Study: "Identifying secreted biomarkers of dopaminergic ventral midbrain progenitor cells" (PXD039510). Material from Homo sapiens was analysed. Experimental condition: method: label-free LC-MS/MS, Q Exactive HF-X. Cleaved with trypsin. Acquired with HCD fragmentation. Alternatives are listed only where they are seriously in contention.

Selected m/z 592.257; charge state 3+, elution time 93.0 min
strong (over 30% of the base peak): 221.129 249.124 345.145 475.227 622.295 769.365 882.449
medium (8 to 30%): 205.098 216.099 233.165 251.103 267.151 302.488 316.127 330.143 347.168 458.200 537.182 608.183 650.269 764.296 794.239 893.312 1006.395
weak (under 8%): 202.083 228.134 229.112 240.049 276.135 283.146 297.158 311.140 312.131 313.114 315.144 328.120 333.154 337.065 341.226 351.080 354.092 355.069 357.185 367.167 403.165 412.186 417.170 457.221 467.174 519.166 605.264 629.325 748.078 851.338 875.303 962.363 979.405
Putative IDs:
#1 GEC(cys)QAEGVLFFQGDR (leaning)
Neutral mass: 1773.749 Da
Fragment annotation:
m/z 229.11: y4-H2O²⁺
m/z 276.14: internal FQ
m/z 330.14: y3-NH3
m/z 333.15: internal FQG
m/z 347.17: y3
m/z 351.08: internal C(cys)Q
m/z 457.22: y4-H2O
m/z 458.20: y4-NH3
m/z 475.23: y4
m/z 605.26: y5-NH3
m/z 608.18: b5
m/z 622.30: y5
m/z 769.37: y6
m/z 794.24: b7
m/z 875.30: b8-H2O
m/z 882.45: y7
m/z 893.31: b8
m/z 1006.40: b9